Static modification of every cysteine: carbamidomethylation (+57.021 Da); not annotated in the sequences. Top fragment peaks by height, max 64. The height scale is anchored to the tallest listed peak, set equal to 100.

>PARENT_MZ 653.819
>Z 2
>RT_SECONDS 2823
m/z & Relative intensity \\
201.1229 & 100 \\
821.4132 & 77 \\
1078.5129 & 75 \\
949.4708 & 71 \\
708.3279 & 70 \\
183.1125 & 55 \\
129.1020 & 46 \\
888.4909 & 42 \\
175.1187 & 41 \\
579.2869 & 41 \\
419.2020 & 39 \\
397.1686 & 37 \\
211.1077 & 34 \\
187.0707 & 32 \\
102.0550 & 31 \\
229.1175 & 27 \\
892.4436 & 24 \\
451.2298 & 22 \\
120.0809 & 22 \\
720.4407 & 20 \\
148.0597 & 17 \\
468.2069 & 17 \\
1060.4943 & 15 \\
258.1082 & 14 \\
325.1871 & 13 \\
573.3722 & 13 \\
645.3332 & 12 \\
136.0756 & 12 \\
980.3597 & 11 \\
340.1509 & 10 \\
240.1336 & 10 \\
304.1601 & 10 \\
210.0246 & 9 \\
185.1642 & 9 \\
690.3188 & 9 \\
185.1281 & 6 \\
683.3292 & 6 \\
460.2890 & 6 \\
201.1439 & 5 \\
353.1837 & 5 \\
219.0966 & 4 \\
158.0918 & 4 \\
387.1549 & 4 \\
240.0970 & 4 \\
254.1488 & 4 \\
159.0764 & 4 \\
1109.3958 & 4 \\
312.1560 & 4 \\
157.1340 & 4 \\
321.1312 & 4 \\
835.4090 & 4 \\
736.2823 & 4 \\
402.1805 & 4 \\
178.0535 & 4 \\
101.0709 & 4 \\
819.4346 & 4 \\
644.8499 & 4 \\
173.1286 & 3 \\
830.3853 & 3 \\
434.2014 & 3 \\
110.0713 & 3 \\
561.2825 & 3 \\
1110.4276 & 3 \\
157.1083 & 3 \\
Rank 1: EVEGALEQFER - very high
PTMs: none | Theoretical neutral mass: 1305.6201 Da | Intensity explained: 67% | From protein: Glutamyl-tRNA synthetase (gltX, A0A9R0NXX6) | Residues: 81-91 | Species: Amycolatopsis mediterranei | Order taken from the database: E1-V2
Fragment matches:
- 101.0709: immonium Q
- 102.0550: a1
- 120.0809: immonium F
- 157.1083: y1-H2O
- 157.1340: internal AL-CO
- 158.0918: y1-NH3
- 159.0764: internal EG-CO
- 175.1187: y1
- 185.1281: internal AL
- 187.0707: internal EG
- 201.1229: a2
- 211.1077: b2-H2O
- 229.1175: b2
- 240.0970: internal EQ-H2O
- 258.1082: internal EQ
- 304.1601: y2
- 340.1509: b3-H2O
- 397.1686: b4-H2O
- 434.2014: y3-NH3
- 451.2298: y3
- 468.2069: b5-H2O
- 579.2869: y4
- 690.3188: y5-H2O
- 708.3279: y5
- 821.4132: y6
- 892.4436: y7
- 949.4708: y8
- 1060.4943: y9-H2O
- 1078.5129: y9

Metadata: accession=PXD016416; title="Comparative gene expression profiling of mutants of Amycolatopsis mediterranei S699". Sample: Amycolatopsis mediterranei S699. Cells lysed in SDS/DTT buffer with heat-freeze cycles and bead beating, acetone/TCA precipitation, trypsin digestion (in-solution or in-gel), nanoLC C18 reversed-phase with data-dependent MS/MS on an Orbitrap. Sample details: material: cells. Proteins were proteolysed with trypsin. Tandem mass spectra were obtained on Q Exactive.